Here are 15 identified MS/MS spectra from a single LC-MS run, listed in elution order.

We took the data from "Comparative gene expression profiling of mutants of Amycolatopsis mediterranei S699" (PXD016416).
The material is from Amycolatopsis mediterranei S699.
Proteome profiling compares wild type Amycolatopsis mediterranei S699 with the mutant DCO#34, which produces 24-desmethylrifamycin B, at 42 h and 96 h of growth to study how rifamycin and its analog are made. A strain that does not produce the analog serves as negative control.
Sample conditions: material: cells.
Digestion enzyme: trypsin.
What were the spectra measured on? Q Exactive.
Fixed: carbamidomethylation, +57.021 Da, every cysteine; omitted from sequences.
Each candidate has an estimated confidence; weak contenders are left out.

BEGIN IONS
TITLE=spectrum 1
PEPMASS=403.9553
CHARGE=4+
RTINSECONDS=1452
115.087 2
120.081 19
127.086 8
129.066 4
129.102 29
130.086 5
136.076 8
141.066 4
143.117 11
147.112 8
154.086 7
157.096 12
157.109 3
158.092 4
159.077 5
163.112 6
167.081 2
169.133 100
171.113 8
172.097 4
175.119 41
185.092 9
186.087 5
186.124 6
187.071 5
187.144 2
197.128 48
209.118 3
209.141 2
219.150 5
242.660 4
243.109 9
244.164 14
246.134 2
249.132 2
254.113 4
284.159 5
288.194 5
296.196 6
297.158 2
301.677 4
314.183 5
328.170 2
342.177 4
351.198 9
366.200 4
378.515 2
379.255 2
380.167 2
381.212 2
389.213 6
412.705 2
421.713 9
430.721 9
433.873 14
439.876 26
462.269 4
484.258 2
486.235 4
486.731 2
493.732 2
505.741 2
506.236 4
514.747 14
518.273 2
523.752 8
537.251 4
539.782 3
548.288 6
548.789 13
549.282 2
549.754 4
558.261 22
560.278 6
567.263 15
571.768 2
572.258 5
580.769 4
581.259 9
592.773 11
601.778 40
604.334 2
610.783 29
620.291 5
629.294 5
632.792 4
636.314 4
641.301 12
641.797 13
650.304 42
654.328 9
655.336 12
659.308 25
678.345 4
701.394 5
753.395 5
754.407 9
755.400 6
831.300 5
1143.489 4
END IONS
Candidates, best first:
#1 VPVPSSGEEEDRRR | 99%
Matched peaks:
- int. PS-CO, 157.096
- y1-H2O, 157.109
- y1-NH3, 158.092
- int. GE-CO, 159.077
- y3³⁺, 163.112
- int. PS-H2O, 167.081
- a2, 169.133
- y1, 175.119
- int. PS, 185.092
- int. GE, 187.071
- b2, 197.128
- y3²⁺, 244.164
- int. VPS, 284.159
- b3, 296.196
- y4²⁺, 301.677
- y5²⁺, 366.200
- y9³⁺, 378.515
- int. PVPS, 381.212
- y6-H2O²⁺, 421.713
- y6²⁺, 430.721
- y11³⁺, 439.876
- b5-H2O, 462.269
- y7-H2O²⁺, 486.235
- y7-NH3²⁺, 486.731
- y8-H2O²⁺, 514.747
- y8²⁺, 523.752
- y9-H2O²⁺, 558.261
- y9²⁺, 567.263
- y10-H2O²⁺, 601.778
- y10²⁺, 610.783
- b12-H2O²⁺, 632.792
- b12²⁺, 641.797
- y11-H2O²⁺, 650.304
- y11²⁺, 659.308

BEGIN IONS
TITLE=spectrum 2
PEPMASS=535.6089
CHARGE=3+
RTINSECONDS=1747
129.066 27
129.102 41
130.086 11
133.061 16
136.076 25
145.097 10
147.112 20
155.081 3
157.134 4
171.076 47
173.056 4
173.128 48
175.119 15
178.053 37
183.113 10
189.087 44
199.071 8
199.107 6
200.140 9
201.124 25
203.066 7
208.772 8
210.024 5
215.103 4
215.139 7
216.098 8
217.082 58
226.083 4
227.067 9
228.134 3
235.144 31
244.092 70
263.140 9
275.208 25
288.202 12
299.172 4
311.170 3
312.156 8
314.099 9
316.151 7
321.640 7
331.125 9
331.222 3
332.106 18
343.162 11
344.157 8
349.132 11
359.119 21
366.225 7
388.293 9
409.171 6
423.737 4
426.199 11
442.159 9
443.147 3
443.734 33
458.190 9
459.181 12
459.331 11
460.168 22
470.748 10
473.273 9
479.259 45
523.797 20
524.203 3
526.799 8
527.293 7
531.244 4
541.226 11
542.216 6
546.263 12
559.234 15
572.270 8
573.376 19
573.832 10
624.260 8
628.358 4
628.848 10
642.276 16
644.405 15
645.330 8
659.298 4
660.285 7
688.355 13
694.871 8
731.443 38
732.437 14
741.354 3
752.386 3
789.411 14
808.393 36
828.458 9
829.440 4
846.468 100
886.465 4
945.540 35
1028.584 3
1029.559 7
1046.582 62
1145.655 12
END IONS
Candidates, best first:
#1 TDDQVTVDSANAIKK | 99%
Matched peaks:
- y1-H2O, 129.102
- y1-NH3, 130.086
- y1, 147.112
- int. VT-CO, 173.128
- int. VT-H2O, 183.113
- a2, 189.087
- b2-H2O, 199.071
- int. QV-CO, 200.140
- int. VT, 201.124
- int. DS, 203.066
- int. VD, 215.103
- int. DQ-CO, 216.098
- b2, 217.082
- int. QV, 228.134
- int. DQ, 244.092
- y2, 275.208
- int. NAI, 299.172
- b3-H2O, 314.099
- int. TVD, 316.151
- b3, 332.106
- int. DQV, 343.162
- int. SANA, 344.157
- int. DDQ, 359.119
- y7²⁺, 366.225
- y3, 388.293
- y8²⁺, 423.737
- b4-H2O, 442.159
- b4-NH3, 443.147
- int. DDQV, 458.190
- y4, 459.331
- b4, 460.168
- y9²⁺, 473.273
- y10²⁺, 523.797
- a5, 531.244
- b5-H2O, 541.226
- b5-NH3, 542.216
- b5, 559.234
- y5, 573.376
- y12-H2O²⁺, 628.358
- y12-NH3²⁺, 628.848
- b6-H2O, 642.276
- y6, 644.405
- b6, 660.285
- y13²⁺, 694.871
- y7, 731.443
- y14²⁺, 752.386
- y8-H2O, 828.458
- y8-NH3, 829.440
- y8, 846.468
- y9, 945.540
- y10-H2O, 1028.584
- y10-NH3, 1029.559
- y10, 1046.582
- y11, 1145.655

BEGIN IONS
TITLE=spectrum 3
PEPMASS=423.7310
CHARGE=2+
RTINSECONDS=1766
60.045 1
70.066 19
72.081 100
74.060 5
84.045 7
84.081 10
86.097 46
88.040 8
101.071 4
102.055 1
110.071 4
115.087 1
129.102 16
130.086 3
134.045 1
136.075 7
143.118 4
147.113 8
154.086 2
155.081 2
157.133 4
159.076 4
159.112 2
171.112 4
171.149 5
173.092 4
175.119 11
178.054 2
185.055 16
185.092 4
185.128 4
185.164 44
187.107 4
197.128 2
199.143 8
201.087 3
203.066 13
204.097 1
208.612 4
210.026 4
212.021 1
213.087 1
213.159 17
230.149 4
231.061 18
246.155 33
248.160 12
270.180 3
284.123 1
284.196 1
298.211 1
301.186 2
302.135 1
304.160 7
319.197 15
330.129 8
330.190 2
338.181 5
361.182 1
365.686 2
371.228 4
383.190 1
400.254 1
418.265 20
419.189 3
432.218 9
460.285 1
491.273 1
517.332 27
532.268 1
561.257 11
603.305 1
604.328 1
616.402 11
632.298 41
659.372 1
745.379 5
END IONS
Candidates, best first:
#1 DDVVVATK | 99%
Matched peaks:
- Imm-V, 72.081
- Imm-T, 74.060
- Imm-K-NH3, 84.081
- a1, 88.040
- y1-H2O, 129.102
- y1-NH3, 130.086
- y1, 147.113
- a2, 203.066
- y2-H2O, 230.149
- b2, 231.061
- y2, 248.160
- int. VVA, 270.180
- int. VVV, 298.211
- y3-H2O, 301.186
- a3, 302.135
- y3, 319.197
- b3, 330.129
- int. VVAT, 371.228
- y4-H2O, 400.254
- y4, 418.265
- y5, 517.332
- y6, 616.402

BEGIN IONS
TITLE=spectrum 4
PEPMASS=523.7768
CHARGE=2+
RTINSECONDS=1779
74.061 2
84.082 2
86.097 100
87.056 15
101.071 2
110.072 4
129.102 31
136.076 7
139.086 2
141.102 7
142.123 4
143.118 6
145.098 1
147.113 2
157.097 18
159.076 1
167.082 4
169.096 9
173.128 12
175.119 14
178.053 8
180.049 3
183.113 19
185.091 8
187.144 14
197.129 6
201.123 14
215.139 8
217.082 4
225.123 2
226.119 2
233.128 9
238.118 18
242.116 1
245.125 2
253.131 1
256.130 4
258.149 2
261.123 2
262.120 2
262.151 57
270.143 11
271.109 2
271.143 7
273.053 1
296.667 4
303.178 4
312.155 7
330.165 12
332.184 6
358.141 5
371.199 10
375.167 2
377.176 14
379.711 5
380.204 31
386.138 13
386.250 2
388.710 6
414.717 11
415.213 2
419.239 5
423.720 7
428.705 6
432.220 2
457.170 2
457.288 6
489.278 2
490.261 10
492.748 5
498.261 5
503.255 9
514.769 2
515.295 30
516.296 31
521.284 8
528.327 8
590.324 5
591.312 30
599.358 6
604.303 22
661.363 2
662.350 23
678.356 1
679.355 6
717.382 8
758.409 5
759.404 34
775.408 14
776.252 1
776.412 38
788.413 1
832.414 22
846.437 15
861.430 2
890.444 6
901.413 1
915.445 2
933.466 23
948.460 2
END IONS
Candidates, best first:
#1 ITDITAEAGR | 99%
Matched peaks:
- Imm-T, 74.061
- Imm-L/I, 86.097
- y1, 175.119
- a2, 187.144
- b2-H2O, 197.129
- b2, 215.139
- y3, 303.178
- b3-H2O, 312.155
- b3, 330.165
- y4, 432.220
- y5, 503.255
- precursor-H2O²⁺, 514.769
- y6, 604.303
- y7, 717.382
- y8, 832.414
- y9-H2O, 915.445
- y9, 933.466
Further peaks fit a co-eluting peptide: LSSPATLNSR/2 at m/z 523.28, with b2 201.123, y2 262.151, y4 489.278, y5 590.324, y6 661.363, y7 758.409

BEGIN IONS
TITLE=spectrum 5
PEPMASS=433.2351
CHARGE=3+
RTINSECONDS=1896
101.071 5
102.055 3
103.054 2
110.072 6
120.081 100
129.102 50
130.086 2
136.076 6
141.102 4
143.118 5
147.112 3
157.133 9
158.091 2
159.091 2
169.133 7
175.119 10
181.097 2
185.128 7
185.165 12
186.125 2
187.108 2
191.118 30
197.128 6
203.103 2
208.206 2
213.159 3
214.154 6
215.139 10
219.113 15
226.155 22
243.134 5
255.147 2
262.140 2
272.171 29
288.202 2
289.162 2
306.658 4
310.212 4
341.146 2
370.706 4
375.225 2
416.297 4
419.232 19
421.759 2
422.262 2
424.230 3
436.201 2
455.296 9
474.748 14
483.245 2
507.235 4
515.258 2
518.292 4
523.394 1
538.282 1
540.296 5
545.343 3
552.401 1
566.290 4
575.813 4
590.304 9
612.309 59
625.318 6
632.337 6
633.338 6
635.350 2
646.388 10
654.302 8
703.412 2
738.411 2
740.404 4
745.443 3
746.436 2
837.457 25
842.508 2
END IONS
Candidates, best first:
#1 FALEPKPNEPR | 99%
Matched peaks:
- Imm-E, 102.055
- Imm-F, 120.081
- int. AL-CO, 157.133
- y1-NH3, 158.091
- y1, 175.119
- int. AL, 185.128
- a2, 191.118
- int. LE-CO, 215.139
- b2, 219.113
- int. PK, 226.155
- int. LE, 243.134
- y2-NH3, 255.147
- y2, 272.171
- y5²⁺, 306.658
- int. PNE, 341.146
- y6²⁺, 370.706
- y7²⁺, 419.232
- y8-H2O²⁺, 474.748
- y4, 515.258
- y9²⁺, 540.296
- int. PKPNE, 566.290
- y10²⁺, 575.813
- y5, 612.309
- y6, 740.404
- y7, 837.457

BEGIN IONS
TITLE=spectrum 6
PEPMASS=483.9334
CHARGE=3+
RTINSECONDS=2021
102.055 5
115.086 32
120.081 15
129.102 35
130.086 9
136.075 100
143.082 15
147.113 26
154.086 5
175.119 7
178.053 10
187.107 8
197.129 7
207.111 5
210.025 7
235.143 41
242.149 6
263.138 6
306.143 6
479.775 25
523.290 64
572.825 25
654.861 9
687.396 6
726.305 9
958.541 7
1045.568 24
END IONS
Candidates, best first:
#1 AAYVSGPYRPAGLK | 90%
Matched peaks:
- a2, 115.086
- y1-H2O, 129.102
- y1-NH3, 130.086
- Imm-Y, 136.075
- b2, 143.082
- y1, 147.113
- int. VS, 187.107
- int. YV-CO, 235.143
- int. AGL, 242.149
- int. YV, 263.138
- b3, 306.143
- y9²⁺, 479.775
- y10²⁺, 523.290
- y11²⁺, 572.825
- y9, 958.541
- y10, 1045.568

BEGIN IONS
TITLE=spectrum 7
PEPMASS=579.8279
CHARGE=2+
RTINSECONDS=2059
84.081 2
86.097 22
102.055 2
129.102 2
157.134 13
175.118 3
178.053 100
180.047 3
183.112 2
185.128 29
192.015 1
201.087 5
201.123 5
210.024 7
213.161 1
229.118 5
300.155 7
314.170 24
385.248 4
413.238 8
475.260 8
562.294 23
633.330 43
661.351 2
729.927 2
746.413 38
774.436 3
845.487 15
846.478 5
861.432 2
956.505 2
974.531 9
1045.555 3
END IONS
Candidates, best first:
#1 LAEVLASGGVSR | 99%
Matched peaks:
- Imm-L/I, 86.097
- Imm-E, 102.055
- a2, 157.134
- y1, 175.118
- b2, 185.128
- int. AE, 201.087
- int. EV-CO, 201.123
- int. VL, 213.161
- int. EV, 229.118
- int. AEV, 300.155
- b3, 314.170
- b4, 413.238
- y5, 475.260
- y6, 562.294
- y7, 633.330
- y8, 746.413
- y9, 845.487
- y10-H2O, 956.505
- y10, 974.531
- y11, 1045.555

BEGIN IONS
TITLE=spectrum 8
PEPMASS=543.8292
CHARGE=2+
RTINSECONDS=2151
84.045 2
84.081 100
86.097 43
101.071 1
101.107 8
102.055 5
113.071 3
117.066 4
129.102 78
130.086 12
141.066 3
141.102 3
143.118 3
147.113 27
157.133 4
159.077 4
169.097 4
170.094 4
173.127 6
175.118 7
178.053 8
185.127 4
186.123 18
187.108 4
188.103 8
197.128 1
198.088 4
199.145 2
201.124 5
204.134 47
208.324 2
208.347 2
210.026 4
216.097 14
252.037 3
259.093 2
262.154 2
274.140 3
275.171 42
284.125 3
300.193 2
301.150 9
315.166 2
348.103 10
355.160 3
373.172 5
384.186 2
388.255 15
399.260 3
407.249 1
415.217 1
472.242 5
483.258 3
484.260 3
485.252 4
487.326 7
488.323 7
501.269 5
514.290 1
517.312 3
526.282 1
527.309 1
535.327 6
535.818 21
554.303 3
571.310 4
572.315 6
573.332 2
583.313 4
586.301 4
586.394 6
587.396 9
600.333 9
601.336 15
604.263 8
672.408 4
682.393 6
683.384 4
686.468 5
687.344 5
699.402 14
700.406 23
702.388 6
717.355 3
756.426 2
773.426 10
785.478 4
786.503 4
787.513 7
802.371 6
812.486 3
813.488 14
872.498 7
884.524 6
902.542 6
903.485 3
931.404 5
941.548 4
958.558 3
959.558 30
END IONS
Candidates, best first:
#1 KGDTVVVIAGK | 99%
Matched peaks:
- Imm-K-NH3, 84.081
- Imm-L/I, 86.097
- a1, 101.107
- y1-H2O, 129.102
- y1-NH3, 130.086
- y1, 147.113
- b2-NH3, 169.097
- b2, 186.123
- y2-NH3, 187.108
- y2, 204.134
- y3, 275.171
- b3-NH3, 284.125
- int. TVV, 300.193
- b3, 301.150
- int. GDTV, 373.172
- b4-H2O, 384.186
- y4, 388.255
- int. TVVV, 399.260
- int. DTVV, 415.217
- b5-H2O, 483.258
- y5, 487.326
- b5, 501.269
- b6-NH3, 583.313
- y6, 586.394
- b6, 600.333
- b7, 699.402
- y8, 786.503
- b8, 812.486
- y10, 958.558

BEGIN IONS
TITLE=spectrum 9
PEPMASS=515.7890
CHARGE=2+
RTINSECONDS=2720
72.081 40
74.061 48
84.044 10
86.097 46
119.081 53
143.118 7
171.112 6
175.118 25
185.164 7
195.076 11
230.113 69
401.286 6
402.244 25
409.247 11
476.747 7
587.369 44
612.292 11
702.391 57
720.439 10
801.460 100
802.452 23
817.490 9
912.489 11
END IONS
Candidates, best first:
#1 TQVDWLLR | 99%
Matched peaks:
- Imm-V, 72.081
- a1, 74.061
- Imm-Q-NH3, 84.044
- Imm-L/I, 86.097
- y1, 175.118
- b2, 230.113
- y3, 401.286
- y4, 587.369
- y5, 702.391
- y6, 801.460
- y7-NH3, 912.489

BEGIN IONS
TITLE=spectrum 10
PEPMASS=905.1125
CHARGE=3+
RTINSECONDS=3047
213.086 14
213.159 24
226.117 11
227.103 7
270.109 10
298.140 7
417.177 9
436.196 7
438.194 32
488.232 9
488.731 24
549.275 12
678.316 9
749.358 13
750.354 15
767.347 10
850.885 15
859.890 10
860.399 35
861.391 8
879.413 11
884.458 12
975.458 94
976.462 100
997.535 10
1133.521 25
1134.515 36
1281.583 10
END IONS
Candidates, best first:
#1 VLAEQAGVDLPAGPDFGTPEAELTCR | 90%
Matched peaks:
- int. PD, 213.086
- b2, 213.159
- int. PAG, 226.117
- int. PE, 227.103
- int. GPD, 270.109
- int. PEA, 298.140
- int. GPDF, 417.177
- y3, 436.196
- int. PAGPD, 438.194
- y8²⁺, 488.232
- y4, 549.275
- y5, 678.316
- y6, 749.358
- y16-NH3²⁺, 850.885
- y7-H2O, 860.399
- y7-NH3, 861.391
- y8, 975.458
- y8 iso1, 976.462
- y10, 1133.521

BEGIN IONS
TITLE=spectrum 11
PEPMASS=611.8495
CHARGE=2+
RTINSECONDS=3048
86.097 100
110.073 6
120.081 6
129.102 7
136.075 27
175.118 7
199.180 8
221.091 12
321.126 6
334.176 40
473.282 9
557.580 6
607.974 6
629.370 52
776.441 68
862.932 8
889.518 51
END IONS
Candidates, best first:
#1 YGILFGVVGAAR | 99%
Matched peaks:
- Imm-L/I, 86.097
- Imm-F, 120.081
- Imm-Y, 136.075
- y1, 175.118
- b2, 221.091
- b3, 334.176
- y5, 473.282
- y7, 629.370
- y8, 776.441
- y9, 889.518

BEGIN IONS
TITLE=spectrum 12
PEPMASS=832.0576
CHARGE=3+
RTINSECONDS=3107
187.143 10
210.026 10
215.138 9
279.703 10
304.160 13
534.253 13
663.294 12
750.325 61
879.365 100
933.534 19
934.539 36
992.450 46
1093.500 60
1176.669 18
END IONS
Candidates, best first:
#1 GTGTTINWAGEEALTIESETEER | 90%
Matched peaks:
- int. TI-CO, 187.143
- int. TI, 215.138
- y2, 304.160
- y4, 534.253
- y5, 663.294
- y6, 750.325
- y7, 879.365
- y8, 992.450
- y9, 1093.500

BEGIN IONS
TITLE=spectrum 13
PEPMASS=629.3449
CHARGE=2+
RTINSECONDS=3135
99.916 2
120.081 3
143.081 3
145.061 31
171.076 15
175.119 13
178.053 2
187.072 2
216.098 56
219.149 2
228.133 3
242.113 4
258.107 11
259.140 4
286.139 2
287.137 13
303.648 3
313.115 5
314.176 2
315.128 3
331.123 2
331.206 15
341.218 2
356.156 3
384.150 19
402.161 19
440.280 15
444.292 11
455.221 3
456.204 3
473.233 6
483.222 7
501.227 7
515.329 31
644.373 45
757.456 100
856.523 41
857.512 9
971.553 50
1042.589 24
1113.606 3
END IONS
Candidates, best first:
#1 SGAADVLEALGVR | 99%
Matched peaks:
- int. AA, 143.081
- b2, 145.061
- y1, 175.119
- int. AD, 187.072
- b3, 216.098
- int. AAD, 258.107
- a4, 259.140
- int. ADV, 286.139
- b4, 287.137
- int. GAAD, 315.128
- y3, 331.206
- int. ALGV, 341.218
- b5-H2O, 384.150
- b5, 402.161
- y4, 444.292
- a6, 473.233
- b6-H2O, 483.222
- b6, 501.227
- y5, 515.329
- y6, 644.373
- y7, 757.456
- y8, 856.523
- y9, 971.553
- y10, 1042.589

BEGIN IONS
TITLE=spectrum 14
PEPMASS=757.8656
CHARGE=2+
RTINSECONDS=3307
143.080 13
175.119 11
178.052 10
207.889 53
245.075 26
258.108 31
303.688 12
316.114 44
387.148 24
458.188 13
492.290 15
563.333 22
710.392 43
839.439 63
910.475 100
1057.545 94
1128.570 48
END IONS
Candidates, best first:
#1 AADEAFAEFAGFLR | 99%
Matched peaks:
- b2, 143.080
- y1, 175.119
- int. DE, 245.075
- b3, 258.108
- int. ADE, 316.114
- b4, 387.148
- b5, 458.188
- y4, 492.290
- y5, 563.333
- y6, 710.392
- y7, 839.439
- y8, 910.475
- y9, 1057.545
- y10, 1128.570

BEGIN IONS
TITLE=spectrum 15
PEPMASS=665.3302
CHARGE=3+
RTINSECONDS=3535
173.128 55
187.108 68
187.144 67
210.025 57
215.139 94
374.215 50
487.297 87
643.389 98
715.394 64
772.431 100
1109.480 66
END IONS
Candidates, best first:
#1 ETLDQDPYFLEGVIAQR | 90%
Matched peaks:
- int. TL-CO, 187.144
- int. TL, 215.139
- y3, 374.215
- y4, 487.297
- y6, 643.389
- y7, 772.431
- b9, 1109.480